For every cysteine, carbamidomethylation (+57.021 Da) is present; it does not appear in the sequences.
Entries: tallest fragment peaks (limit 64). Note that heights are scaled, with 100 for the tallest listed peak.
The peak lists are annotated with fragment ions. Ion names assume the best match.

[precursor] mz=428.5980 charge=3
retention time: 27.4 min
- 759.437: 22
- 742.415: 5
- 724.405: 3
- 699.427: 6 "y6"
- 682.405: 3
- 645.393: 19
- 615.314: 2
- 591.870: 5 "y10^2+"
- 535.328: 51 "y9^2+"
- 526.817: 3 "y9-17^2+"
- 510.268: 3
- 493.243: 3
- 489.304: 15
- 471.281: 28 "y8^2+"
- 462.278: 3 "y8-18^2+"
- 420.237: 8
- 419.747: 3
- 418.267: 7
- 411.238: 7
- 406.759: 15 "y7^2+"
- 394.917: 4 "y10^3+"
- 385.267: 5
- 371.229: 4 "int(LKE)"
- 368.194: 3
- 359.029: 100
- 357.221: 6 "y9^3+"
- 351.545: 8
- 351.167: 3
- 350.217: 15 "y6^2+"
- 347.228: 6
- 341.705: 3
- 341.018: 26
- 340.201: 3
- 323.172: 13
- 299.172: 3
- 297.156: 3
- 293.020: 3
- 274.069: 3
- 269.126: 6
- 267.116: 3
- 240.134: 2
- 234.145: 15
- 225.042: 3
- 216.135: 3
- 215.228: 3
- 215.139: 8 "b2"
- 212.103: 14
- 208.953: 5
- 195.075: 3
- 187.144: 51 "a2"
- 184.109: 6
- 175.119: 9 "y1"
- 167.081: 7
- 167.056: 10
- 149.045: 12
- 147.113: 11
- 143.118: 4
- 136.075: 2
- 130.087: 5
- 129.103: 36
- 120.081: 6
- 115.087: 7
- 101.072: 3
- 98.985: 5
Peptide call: TLKEIPVATRR
Assignment confidence: very high
PTMs: none
Molecular formula: C56H102N18O16
Monoisotopic mass: 1282.7721 Da
Precursor mass error: +0.0 ppm
Stretches of unproven order: P6-R10

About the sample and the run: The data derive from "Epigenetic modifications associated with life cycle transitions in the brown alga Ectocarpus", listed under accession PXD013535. The sample under study is from Ectocarpus siliculosus. The sample: strain: Ec32; material: histones from isolated nuclei; extract: acid-extracted histones, SDS-PAGE gel band, protease digest. Digestion was done with trypsin. The spectra come from Q Exactive HF-X, and fragmentation was by HCD.